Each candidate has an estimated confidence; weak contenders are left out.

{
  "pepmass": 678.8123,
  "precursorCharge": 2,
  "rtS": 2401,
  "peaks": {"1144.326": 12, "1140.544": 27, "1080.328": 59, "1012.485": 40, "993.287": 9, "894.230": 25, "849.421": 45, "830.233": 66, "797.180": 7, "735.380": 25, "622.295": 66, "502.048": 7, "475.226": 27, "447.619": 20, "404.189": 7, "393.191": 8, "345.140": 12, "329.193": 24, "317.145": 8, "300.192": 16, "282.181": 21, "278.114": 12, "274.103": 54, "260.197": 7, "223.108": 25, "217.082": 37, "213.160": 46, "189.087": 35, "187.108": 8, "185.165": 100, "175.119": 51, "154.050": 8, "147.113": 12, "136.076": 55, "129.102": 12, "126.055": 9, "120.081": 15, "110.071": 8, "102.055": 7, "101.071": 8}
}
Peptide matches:
1. SEGAYNIFANDR (99%)
Modifications: none; Formula: C58H85N17O21; Mass error: -0.4 ppm; Share of listed intensity explained: 50%; Cleavages seen: 9 of 11
What each peak is: y1 +R at 175.119; y3 +ND at 404.189; y4 +A at 475.226; y5 +F at 622.295; y6 +I at 735.380; y7 +N at 849.421; y8 +Y at 1012.485; y10 +GA at 1140.544; b2 +SE at 217.082; b3 +G at 274.103; b4 +A at 345.140; a2 at 189.087; a4 at 317.145; int YN at 278.114; imm E at 102.055; imm F at 120.081; imm Y at 136.076

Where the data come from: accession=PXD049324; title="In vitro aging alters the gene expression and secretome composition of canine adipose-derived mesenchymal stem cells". In terms of species, the sample is from Canis lupus familiaris. Experimental condition: strain: adipose-derived mesenchymal stem cells; material: secretome (conditioned culture medium); health: healthy donor; medium: serum-free DMEM low glucose, 48 h; extract: TCA/deoxycholate protein precipitation, trypsin digest. The digesting enzyme was trypsin. What were the spectra measured on? Q Exactive Plus.